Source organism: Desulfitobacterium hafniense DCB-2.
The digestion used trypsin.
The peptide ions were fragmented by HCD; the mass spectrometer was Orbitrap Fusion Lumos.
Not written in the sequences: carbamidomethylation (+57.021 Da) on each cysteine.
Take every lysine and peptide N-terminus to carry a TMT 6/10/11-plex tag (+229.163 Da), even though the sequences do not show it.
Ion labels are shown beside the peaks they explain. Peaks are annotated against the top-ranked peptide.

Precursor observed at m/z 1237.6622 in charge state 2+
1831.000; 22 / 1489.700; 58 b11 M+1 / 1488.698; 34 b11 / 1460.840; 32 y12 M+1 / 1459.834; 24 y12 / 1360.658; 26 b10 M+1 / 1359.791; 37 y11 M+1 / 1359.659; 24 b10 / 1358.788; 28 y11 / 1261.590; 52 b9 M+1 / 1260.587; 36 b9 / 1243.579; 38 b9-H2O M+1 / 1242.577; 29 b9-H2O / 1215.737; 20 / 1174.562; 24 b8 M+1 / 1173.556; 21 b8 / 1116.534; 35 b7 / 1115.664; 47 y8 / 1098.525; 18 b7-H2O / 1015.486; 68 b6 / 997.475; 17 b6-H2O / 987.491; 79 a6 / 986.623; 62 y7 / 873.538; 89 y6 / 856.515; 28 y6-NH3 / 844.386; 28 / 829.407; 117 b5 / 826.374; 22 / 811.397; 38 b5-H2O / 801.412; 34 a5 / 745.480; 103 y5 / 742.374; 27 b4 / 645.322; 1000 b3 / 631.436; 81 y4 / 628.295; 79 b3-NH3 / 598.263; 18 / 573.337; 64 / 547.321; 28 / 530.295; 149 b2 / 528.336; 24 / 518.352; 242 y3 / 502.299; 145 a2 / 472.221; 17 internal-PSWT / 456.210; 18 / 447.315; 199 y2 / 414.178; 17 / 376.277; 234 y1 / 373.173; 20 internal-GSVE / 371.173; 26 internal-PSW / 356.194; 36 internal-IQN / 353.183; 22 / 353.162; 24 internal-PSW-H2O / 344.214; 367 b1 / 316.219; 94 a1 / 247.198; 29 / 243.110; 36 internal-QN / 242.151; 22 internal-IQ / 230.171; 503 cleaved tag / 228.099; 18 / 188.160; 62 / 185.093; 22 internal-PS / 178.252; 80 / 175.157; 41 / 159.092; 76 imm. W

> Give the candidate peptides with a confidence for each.
NWDPSWTGSVEIQNIAAK
How sure: 0.99

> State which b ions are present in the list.
b1, b2, b3, b4, b5, b6, b7, b8, b9, b10 and b11.

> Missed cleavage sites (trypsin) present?
No, none.

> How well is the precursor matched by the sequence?
Theoretical m/z 1237.6576; mass error +3.7 ppm.

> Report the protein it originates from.
L-lactate permease (Dhaf_3390, B8G2Q8), residues 299 to 316.